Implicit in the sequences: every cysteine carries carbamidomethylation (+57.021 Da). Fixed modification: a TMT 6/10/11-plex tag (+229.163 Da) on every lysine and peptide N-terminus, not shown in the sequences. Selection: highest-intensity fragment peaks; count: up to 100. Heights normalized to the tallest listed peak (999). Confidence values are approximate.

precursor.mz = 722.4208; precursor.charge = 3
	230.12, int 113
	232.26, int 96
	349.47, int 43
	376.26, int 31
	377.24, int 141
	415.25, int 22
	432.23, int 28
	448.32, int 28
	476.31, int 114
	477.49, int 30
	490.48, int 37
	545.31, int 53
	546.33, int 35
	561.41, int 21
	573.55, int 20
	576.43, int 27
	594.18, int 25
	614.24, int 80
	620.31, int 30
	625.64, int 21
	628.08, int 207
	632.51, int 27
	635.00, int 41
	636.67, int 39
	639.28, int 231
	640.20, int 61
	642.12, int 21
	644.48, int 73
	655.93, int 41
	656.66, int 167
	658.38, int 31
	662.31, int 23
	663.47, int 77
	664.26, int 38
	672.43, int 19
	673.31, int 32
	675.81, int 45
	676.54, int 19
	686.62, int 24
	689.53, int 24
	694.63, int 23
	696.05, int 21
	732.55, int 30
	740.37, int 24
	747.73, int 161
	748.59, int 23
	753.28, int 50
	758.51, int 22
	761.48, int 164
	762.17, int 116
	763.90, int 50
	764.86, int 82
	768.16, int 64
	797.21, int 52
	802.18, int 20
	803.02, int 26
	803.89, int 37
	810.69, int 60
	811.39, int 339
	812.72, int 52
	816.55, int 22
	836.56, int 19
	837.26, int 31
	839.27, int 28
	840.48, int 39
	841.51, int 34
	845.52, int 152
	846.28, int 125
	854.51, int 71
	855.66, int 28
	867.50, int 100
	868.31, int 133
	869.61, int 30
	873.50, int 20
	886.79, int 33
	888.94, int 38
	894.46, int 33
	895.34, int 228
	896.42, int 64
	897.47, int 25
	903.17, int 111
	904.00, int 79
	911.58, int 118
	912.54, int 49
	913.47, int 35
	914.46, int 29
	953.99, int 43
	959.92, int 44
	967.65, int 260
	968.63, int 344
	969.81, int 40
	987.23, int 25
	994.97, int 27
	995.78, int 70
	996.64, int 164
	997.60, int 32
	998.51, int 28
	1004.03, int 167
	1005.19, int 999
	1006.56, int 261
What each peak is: 232.26 -> y2 +GR; 432.23 -> y4 +AE; 545.31 -> y5 +L; 854.51 -> y8 +PIV; 911.58 -> y9 +G; 845.52 -> y14²⁺; 895.34 -> y15²⁺ +V; 377.24 -> b1 +F; 476.31 -> b2 +V; 639.28 -> b3 +Y; 840.48 -> b5 +SN; 628.08 -> b7²⁺ +GK; 656.66 -> b8²⁺ +G; 761.48 -> b10²⁺ +PI; 811.39 -> b11²⁺ +V; 867.50 -> b12²⁺ +L; 903.17 -> b13²⁺ +A; 967.65 -> b14²⁺ +E; 448.32 -> a2; 477.49 -> b2 isotope; 640.20 -> b3 isotope; 855.66 -> y8 isotope; 912.54 -> y9 isotope
Best hit: FVYSNGKGPIVLAEGR (confidence 99%)
Modifications: only the fixed ones | Molecular formula: C94[13C]8H163N23[15N]2O26 | Error: -0.2 ppm | Explained intensity: 36% | Cleavages seen: 11 of 15 | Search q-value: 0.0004 | From protein: Adenosylhomocysteinase (PCAL00307_LOCUS10889, A0A7S3ZVV0) | Neutral mass: 2164.241 Da | Residues whose order the peaks leave open: S4-N5, G6-K7, P9-I10, G15-R16

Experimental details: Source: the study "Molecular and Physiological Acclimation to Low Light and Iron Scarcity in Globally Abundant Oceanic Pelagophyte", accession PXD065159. The material is from Pelagomonas calceolata. Experimental condition: strain: CCMP1756; material: cells; medium: Aquil synthetic seawater; mixed conditions: iron replete, deplete and resupply at high and low light, day and night, plus pooled reference; fraction: 9. The peptides result from digestion with trypsin. The instrument in this experiment was LTQ Orbitrap Velos; ions were fragmented by CID. Fragments were measured at unit resolution, so match them within 0.5 m/z.